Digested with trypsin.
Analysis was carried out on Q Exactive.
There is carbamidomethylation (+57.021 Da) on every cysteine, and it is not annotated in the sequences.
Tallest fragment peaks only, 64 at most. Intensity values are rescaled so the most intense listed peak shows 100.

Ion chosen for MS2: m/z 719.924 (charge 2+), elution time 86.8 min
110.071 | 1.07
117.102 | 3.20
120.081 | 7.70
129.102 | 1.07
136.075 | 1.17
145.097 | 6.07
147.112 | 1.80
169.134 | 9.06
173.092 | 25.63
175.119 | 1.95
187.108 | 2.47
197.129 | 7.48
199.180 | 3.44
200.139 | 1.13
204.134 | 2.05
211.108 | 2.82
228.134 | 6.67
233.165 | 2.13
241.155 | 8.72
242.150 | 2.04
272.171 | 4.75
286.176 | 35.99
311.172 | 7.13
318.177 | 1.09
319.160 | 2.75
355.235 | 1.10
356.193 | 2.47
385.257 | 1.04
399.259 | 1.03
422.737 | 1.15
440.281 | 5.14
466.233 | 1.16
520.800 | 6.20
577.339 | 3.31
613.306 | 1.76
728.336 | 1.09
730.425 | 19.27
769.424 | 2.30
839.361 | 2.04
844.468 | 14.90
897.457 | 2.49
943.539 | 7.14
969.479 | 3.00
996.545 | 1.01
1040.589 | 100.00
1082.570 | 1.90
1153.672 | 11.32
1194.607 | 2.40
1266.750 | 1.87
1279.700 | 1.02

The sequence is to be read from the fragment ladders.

In neutral form, the 2+ precursor at m/z 719.924 has a mass of 1437.833 Da.

In the y series, reading runs from the C-terminus and begins at water plus a proton (19.018):
y1 175.119: +156.101 = R
y2 272.171: +97.052 = P
y3 385.257: +113.086 = L/I
y 730.425: +345.168 = a stretch that the mass alone does not identify
y 844.468: +114.043 = N
y 943.539: +99.071 = V
y 1040.589: +97.050 = P
y 1153.672: +113.083 = L/I
y 1266.750: +113.078 = L/I
The whole peptide (MH+) lies 172.09 above the last y ion, matching a gap that could be A + T

b ladder, read from the N-terminal end, beginning with a proton (1.007):
b2 173.092: +172.085 = a gap that could be A + T
b3 286.176: +113.084 = L/I
b4 399.259: +113.083 = L/I

Reading, N- to C-terminus: (172.085 Da)LLPVN(345.168 Da)LPR (unresolved stretches are given as masses). L = Leu or Ile.

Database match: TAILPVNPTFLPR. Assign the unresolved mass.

Gap 172.085 -> TA (172.085)
Gap 345.168 -> PTF (345.169)
Total: 1437.834 Da calculated, 1437.833 Da from the precursor.

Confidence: 99%
Marked peaks: 120.08 [imm(F)], 145.10 [a2+], 169.13 [int(PV-CO)], 173.09 [b2+], 175.12 [y1+], 197.13 [int(PV)], 272.17 [y2+], 286.18 [b3+], 311.17 [int(PVN)], 385.26 [y3+], 399.26 [b4+], 422.74 [y7++], 520.80 [y9++], 577.34 [y10++], 730.43 [y6+], 844.47 [y7+], 943.54 [y8+], 1040.59 [y9+], 1153.67 [y10+], 1266.75 [y11+]